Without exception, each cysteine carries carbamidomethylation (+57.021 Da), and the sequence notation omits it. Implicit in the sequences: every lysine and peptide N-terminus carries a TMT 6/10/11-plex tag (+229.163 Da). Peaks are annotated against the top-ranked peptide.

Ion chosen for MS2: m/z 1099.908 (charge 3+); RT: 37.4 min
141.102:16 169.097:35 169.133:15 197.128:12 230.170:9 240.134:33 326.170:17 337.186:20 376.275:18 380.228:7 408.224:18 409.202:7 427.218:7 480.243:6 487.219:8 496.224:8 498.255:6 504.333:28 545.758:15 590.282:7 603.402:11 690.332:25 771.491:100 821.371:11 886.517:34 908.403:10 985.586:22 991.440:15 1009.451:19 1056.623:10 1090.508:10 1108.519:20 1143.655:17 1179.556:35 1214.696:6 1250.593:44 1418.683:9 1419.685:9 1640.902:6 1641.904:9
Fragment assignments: y1 +K 376.275, y2 +Q 504.333, y3 +V 603.402, y5 +PA 771.491, y6 +D 886.517, y7 +V 985.586, y8 +A 1056.623, y9 +S 1143.655, y10 +A 1214.696, y14 1640.902, b4 690.332, b5 +M 821.371, b6 +S 908.403, b7 +T 1009.451, b8 +V 1108.519, b9 +A 1179.556, b10 +A 1250.593, b12 +PA 1418.683, b7-H2O 991.440, b8-H2O 1090.508, internal AP-CO 141.102, internal AP 169.097, internal PV-CO 169.133, internal PV 197.128, internal AAP 240.134, internal PVE 326.170, internal APAP 337.186, internal PAPAA 408.224, internal PVET 427.218, internal PVETA 498.255, cleaved tag 230.170, b12 M+1 1419.685, y14 M+1 1641.904
Top hit: DVMDMSTVAAPAPAAPVETASAVDPAVQK - 99%
Modified residues: only the fixed ones
Elemental formula: C137[13C]8H239N33[15N]2O47S2
Share of listed intensity explained: 92%
Bond coverage: 18 of 28
From protein: BON domain-containing protein (EU348_04810, A0A411DJK4)
Position in protein: 80-108
Order not shown by the fragments: D1-D4, P11-A12, P13-A15, P16-T19, P25-A26

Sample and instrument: Sample species: Chryseobacterium sp. P567. Sample conditions: strain: WX1; material: cells; time: 24 h; medium: doxycycline degradation medium. The proteins underwent trypsin digestion. Note that the data were acquired on Orbitrap Exploris 480 with HCD fragmentation.